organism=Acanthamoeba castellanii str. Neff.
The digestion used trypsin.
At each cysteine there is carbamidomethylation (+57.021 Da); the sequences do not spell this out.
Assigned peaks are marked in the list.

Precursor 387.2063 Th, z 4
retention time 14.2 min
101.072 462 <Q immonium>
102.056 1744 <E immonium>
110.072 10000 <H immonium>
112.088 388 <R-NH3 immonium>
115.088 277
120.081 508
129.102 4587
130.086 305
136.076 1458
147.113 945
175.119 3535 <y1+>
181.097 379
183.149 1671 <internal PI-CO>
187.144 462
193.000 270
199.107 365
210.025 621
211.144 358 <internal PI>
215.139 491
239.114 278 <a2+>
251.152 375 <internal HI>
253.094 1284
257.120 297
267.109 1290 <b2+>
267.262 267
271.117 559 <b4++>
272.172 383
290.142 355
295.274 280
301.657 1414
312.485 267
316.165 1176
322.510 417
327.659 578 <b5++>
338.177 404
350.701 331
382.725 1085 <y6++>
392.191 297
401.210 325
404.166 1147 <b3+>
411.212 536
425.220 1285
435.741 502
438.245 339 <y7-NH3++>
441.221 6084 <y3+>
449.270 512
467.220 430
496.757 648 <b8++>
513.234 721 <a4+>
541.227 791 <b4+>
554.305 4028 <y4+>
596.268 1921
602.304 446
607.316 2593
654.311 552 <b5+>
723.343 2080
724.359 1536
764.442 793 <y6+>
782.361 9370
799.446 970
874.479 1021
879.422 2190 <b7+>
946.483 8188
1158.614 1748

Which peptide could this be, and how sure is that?
HEHHIQPIIHER
Confidence: confident, 99%

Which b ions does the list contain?
b2, b3, b4, b5, b7 and b8.